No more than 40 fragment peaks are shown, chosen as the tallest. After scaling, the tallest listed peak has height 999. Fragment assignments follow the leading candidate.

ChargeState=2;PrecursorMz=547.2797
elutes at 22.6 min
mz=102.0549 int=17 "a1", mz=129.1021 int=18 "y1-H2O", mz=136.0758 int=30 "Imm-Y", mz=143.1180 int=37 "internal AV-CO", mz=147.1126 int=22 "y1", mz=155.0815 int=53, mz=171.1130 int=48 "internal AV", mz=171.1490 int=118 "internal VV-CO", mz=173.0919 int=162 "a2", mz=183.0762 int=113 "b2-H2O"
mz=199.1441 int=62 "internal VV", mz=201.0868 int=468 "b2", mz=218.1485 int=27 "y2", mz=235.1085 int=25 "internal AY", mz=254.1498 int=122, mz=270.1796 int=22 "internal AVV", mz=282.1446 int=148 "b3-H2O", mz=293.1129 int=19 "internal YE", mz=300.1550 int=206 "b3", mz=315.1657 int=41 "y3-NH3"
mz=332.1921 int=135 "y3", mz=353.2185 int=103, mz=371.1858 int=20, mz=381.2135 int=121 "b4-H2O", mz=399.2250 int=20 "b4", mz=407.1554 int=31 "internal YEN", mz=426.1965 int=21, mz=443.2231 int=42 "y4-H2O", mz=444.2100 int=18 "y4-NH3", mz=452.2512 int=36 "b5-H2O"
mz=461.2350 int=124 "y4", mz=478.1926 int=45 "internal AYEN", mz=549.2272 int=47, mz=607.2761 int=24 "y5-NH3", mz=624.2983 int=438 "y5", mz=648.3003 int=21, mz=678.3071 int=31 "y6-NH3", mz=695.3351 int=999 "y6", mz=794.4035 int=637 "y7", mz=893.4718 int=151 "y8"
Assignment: EAVVAYENAK
Match confidence: 99%
Modifications: none
Elemental formula: C48H76N12O17
Calculated mass: 1092.5451 Da
Precursor error: -0.3 ppm
Intensity explained: 92%
Bonds covered: 8 of 9

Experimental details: Conditions of this sample: run type: standard. Which fragmentation method? HCD. No biological sample was used; the peptides were synthesised.